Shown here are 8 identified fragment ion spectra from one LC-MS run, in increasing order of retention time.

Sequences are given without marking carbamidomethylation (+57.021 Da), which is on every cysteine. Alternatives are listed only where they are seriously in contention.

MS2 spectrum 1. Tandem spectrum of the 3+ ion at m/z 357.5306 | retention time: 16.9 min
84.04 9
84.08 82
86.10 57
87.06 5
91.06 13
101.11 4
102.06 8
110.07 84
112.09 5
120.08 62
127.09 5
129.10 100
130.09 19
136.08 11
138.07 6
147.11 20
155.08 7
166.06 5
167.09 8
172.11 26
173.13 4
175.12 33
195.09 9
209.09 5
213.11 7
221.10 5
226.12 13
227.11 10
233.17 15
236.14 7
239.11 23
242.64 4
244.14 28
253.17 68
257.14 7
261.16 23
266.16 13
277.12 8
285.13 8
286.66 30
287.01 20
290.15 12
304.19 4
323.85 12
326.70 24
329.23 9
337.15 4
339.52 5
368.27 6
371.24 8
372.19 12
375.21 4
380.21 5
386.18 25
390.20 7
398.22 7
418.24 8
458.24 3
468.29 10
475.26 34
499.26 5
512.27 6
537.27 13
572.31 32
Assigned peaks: 175.12 y1 +R; 290.15 y2 +D; 418.24 y3 +K; 475.26 y4 +G; 572.31 y5 +P; 286.66 y5 2+; 323.85 y8 3+ +HFI; 239.11 b2 +TH; 386.18 b3 +F; 499.26 b4 +I; 458.24 y4-NH3; 221.10 b2-H2O; 398.22 int. HFI; 84.08 immonium K-NH3; 86.10 immonium L/I; 101.11 immonium K; 110.07 immonium H; 112.09 immonium R-NH3; 120.08 immonium F
Interpretation: THFIPGKDR
Confidence in the match: 0.99
Calculated mass: 1069.5669 Da; Precursor mass error: +2.9 ppm; Intensity explained: 46%; Cleavages seen: 8 of 8; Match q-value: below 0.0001; Observed mass: 1069.570 Da; Stretches of unproven order: none

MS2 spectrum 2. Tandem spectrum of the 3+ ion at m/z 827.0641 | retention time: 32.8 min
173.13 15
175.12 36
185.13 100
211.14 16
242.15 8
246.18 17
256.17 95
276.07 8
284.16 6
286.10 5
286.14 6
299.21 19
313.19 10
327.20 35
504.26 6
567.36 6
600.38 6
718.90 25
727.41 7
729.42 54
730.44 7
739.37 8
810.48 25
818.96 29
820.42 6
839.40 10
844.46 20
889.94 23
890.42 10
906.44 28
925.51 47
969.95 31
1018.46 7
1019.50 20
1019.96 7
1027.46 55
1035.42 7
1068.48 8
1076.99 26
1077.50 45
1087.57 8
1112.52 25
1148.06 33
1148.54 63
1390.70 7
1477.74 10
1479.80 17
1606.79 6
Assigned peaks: 246.18 y2 +VK; 504.26 y4 +EE; 906.44 y7 +CNK; 1148.54 y9 +EI; 1390.70 y11 +NK; 1477.74 y12 +S; 739.37 y12 2+; 1606.79 y13 +E; 839.40 y14 2+ +A; 889.94 y15 2+ +T; 969.95 y16 2+ +C; 1027.46 y17 2+ +D; 1076.99 y18 2+ +V; 1112.52 y19 2+ +A; 1148.06 y20 2+ +A; 185.13 b2 +AL; 256.17 b3 +A; 327.20 b4 +A; 1018.46 y17-H2O 2+; 1068.48 y18-NH3 2+; 299.21 a4; 242.15 int. AAV; 276.07 int. DC; 286.14 int. AVD; 1077.50 y18 2+ 13C
Interpretation: ALAAVDCTAESNKEICNKEEVK
Confidence in the match: 0.99
Calculated mass: 2478.1730 Da; Precursor mass error: -1.0 ppm; Intensity explained: 64%; Cleavages seen: 14 of 21; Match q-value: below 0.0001; Observed mass: 2478.170 Da; Stretches of unproven order: A1-L2, N12-K13, E14-I15, C16-K18, V21-K22
Apparently also in the isolation window: SIPIRKDDEVQVVR [z=2] - 175.12 y1; 567.36 b5; 600.38 y5; 729.42 y6; 810.48 b7; 844.46 y7; 925.51 b8; 1087.57 y9

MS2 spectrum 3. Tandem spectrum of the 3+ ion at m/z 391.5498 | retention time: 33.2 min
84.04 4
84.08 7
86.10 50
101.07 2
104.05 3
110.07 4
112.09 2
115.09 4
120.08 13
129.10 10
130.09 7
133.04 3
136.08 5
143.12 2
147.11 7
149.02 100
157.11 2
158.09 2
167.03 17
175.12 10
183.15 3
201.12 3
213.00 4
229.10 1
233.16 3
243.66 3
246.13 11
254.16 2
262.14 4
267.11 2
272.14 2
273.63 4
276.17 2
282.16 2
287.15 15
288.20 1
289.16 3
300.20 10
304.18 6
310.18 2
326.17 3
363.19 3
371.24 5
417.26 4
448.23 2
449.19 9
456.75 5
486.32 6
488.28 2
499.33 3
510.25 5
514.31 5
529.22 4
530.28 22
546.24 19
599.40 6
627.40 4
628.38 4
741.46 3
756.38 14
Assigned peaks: 175.12 y1 +R; 289.16 y2 +N; 449.19 y3 +C; 546.24 y4 +P; 273.63 y4 2+; 756.38 y6 +PL; 456.75 y7 2+ +R; 530.28 y8 2+ +F; 417.26 b3 +IFR; 514.31 b4 +P; 627.40 b5 +L; 157.11 y1-H2O; 158.09 y1-NH3; 272.14 y2-NH3; 529.22 y4-NH3; 448.23 y7-NH3 2+; 233.16 a2; 486.32 a4; 599.40 a5; 86.10 immonium L/I; 112.09 immonium R-NH3; 120.08 immonium F; 133.04 immonium C(cam)
Interpretation: IFRPLPCNR
Confidence in the match: 0.99
Calculated mass: 1171.6284 Da; Precursor mass error: -0.7 ppm; Intensity explained: 42%; Cleavages seen: 8 of 8; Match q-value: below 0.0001; Observed mass: 1171.628 Da; Stretches of unproven order: none

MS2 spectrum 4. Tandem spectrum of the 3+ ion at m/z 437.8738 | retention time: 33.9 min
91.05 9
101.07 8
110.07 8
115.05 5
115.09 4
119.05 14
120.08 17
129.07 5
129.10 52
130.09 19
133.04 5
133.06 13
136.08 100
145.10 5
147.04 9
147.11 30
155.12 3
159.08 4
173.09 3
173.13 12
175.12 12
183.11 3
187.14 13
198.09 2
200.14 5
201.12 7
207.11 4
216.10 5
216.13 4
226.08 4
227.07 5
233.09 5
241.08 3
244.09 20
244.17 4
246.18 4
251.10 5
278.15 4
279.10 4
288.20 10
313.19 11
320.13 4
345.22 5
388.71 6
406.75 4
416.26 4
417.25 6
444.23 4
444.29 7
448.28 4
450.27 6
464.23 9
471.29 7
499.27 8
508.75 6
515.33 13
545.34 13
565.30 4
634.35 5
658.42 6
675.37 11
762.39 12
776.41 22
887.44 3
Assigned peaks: 147.11 y1 +K; 278.15 y2 +M; 464.23 y3 +W; 776.41 y6 +PSK; 388.71 y6 2+; 279.10 b2 +YD; 129.10 y1-H2O; 130.09 y1-NH3; 887.44 y7-H2O; 444.23 y7-H2O 2+; 508.75 y8-NH3 2+; 251.10 a2; 313.19 int. PSK; 499.27 int. PSKW; 101.07 immonium Q; 136.08 immonium Y
Interpretation: YDQEPSKWMK
Confidence in the match: 0.99
Calculated mass: 1310.5965 Da; Precursor mass error: +2.3 ppm; Intensity explained: 46%; Cleavages seen: 5 of 9; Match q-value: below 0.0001; Observed mass: 1310.600 Da; Stretches of unproven order: Y1-D2, Q3-E4, P5-K7
Apparently also in the isolation window: LSCAVIGR [z=2] - 175.12 y1; 201.12 b2; 345.22 y3; 444.29 y4; 515.33 y5; 762.39 y7

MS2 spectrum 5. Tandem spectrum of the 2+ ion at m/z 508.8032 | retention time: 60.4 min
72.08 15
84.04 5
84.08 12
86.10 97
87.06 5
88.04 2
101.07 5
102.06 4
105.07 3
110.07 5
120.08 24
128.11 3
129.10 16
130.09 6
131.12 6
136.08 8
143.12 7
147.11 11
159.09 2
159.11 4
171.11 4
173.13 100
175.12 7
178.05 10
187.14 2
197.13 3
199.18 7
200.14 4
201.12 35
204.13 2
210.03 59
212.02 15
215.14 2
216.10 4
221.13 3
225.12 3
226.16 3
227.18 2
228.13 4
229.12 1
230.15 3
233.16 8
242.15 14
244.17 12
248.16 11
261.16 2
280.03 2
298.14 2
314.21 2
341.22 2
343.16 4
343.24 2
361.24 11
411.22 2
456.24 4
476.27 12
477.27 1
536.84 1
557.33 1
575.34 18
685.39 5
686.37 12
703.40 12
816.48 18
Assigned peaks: 147.11 y1 +K; 248.16 y2 +T; 361.24 y3 +L; 476.27 y4 +D; 575.34 y5 +V; 703.40 y6 +Q; 816.48 y7 +L; 201.12 b2 +SL; 314.21 b3 +L; 129.10 y1-H2O; 130.09 y1-NH3; 230.15 y2-H2O; 343.24 y3-H2O; 557.33 y5-H2O; 685.39 y6-H2O; 686.37 y6-NH3; 173.13 a2; 187.14 int. LT-CO; 197.13 int. LT-H2O; 199.18 int. LL-CO; 200.14 int. QV-CO; 215.14 int. LT; 227.18 int. LL; 228.13 int. QV; 229.12 int. DL; 242.15 int. LQ; 341.22 int. LQV; 343.16 int. QVD; 456.24 int. LQVD; 72.08 immonium V; 84.04 immonium Q-NH3; 84.08 immonium K-NH3; 86.10 immonium L/I; 88.04 immonium D; 101.07 immonium Q
Interpretation: SLLQVDLTK
Confidence in the match: 0.99
Calculated mass: 1015.5914 Da; Precursor mass error: +0.5 ppm; Intensity explained: 69%; Cleavages seen: 7 of 8; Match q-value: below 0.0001; Observed mass: 1015.592 Da; Stretches of unproven order: S1-L2

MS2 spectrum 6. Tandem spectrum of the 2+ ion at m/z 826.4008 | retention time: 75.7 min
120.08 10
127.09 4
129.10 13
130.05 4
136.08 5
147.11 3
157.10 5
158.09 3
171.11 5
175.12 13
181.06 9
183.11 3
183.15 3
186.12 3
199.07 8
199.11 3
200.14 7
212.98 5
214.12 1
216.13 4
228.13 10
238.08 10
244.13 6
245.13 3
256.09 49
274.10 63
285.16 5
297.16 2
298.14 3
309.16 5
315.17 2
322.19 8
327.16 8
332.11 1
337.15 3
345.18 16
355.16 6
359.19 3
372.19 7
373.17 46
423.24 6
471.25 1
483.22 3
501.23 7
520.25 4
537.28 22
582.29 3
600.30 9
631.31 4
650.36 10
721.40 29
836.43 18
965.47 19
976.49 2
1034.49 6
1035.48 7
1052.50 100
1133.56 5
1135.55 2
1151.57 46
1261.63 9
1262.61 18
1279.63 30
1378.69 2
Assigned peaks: 175.12 y1 +R; 322.19 y2 +F; 423.24 y3 +T; 537.28 y4 +N; 650.36 y5 +I; 721.40 y6 +A; 836.43 y7 +D; 965.47 y8 +E; 1052.50 y9 +S; 1151.57 y10 +V; 1279.63 y11 +Q; 1378.69 y12 +V; 130.05 b1 +[Acetyl]-S; 274.10 b3 +SG; 373.17 b4 +V; 501.23 b5 +Q; 600.30 b6 +V; 158.09 y1-NH3; 520.25 y4-NH3; 1034.49 y9-H2O; 1035.48 y9-NH3; 1133.56 y10-H2O; 1261.63 y11-H2O; 1262.61 y11-NH3; 631.31 y11-H2O 2+; 199.07 b2-H2O; 256.09 b3-H2O; 355.16 b4-H2O; 483.22 b5-H2O; 582.29 b6-H2O; 345.18 a4; 129.10 int. GV-CO; 157.10 int. GV; 200.14 int. VQ-CO; 228.13 int. VQ; 244.13 int. SGV; 285.16 int. GVQ; 297.16 int. QVS-H2O; 315.17 int. QVS; 332.11 int. SED; 372.19 int. SGVQ; 120.08 immonium F
Interpretation: [Acetyl]-SSGVQVSEDAINTFR
Confidence in the match: 0.99
Calculated mass: 1650.7849 Da; Precursor mass error: +1.3 ppm; Intensity explained: 88%; Cleavages seen: 13 of 14; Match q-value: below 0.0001; Observed mass: 1650.787 Da; Stretches of unproven order: S2-G3

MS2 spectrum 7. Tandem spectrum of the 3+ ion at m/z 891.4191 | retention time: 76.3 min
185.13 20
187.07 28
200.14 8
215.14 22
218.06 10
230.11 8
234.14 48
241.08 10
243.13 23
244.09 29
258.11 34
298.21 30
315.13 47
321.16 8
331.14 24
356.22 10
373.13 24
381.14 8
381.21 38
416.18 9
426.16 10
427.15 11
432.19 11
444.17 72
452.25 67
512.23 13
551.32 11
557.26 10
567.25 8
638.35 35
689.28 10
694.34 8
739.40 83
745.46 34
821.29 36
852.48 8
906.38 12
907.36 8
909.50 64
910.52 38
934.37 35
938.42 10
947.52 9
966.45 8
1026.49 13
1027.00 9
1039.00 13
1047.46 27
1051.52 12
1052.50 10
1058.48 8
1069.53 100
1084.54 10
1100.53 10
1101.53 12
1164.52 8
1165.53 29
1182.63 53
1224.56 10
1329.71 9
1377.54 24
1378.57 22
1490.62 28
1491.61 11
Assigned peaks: 234.14 y2 +SK; 381.21 y3 +F; 452.25 y4 +A; 551.32 y5 +V; 638.35 y6 +S; 739.40 y7 +T; 852.48 y8 +I; 909.50 y9 +G; 1069.53 y10 +C; 1182.63 y11 +I; 187.07 b2 +AD; 315.13 b3 +Q; 444.17 b4 +E; 557.26 b5 +I; 1377.54 b12; 689.28 b12 2+; 1490.62 b13 +I; 1051.52 y10-H2O; 1052.50 y10-NH3; 426.16 b4-H2O; 907.36 b8-NH3; 416.18 a4; 215.14 int. IT; 218.06 int. CG; 230.11 int. QE-CO; 243.13 int. EI; 244.09 int. DQ; 258.11 int. QE; 331.14 int. ICG; 373.13 int. DQE; 432.19 int. CGIT
Interpretation: ADQEIGM[Oxidation]YSHDNIICGITSVAFSK
Confidence in the match: 0.99
Calculated mass: 2671.2258 Da; Precursor mass error: +3.6 ppm; Intensity explained: 66%; Cleavages seen: 15 of 23; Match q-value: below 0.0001; Observed mass: 2671.235 Da; Stretches of unproven order: A1-D2, G6-N12, S23-K24

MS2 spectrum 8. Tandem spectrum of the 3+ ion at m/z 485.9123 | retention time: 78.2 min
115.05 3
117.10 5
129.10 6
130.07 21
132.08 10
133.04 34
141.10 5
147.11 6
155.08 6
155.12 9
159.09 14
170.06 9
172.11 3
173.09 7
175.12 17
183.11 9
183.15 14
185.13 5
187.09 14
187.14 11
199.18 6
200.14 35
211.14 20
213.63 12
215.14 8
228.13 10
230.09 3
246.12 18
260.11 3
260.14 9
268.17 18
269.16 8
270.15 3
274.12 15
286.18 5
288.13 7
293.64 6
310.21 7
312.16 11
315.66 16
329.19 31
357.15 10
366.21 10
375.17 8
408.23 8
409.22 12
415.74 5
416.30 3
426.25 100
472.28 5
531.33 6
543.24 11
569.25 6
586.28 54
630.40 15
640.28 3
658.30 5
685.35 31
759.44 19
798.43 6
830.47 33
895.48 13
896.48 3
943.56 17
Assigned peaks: 175.12 y1 +R; 329.19 y3 +PG; 426.25 y4 +P; 213.63 y4 2+; 586.28 y5 +C; 293.64 y5 2+; 685.35 y6 +V; 798.43 y7 +L; 895.48 y8 +P; 274.12 b2 +SW; 375.17 b3 +T; 658.30 b5 +WP; 312.16 y3-NH3; 408.23 y4-H2O; 409.22 y4-NH3; 569.25 y5-NH3; 357.15 b3-H2O; 543.24 b4-H2O; 640.28 b5-H2O; 246.12 a2; 155.08 int. PG; 183.15 int. PL-CO; 211.14 int. PL; 260.11 int. VC; 260.14 int. WT-CO; 288.13 int. WT; 310.21 int. PLV; 133.04 immonium C(cam); 159.09 immonium W
Interpretation: SWTWPLVCPPGR
Confidence in the match: 0.99
Calculated mass: 1454.7129 Da; Precursor mass error: +1.5 ppm; Intensity explained: 58%; Cleavages seen: 9 of 11; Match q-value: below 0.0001; Observed mass: 1454.715 Da; Stretches of unproven order: S1-W2, P10-G11

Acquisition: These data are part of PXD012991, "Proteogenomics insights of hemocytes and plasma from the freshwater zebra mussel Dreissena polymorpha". Material from Dreissena polymorpha was analysed. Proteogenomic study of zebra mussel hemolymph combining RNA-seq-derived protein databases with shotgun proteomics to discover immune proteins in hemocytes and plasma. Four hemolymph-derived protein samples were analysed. Digestion enzyme: trypsin. The instrument in this experiment was Q Exactive.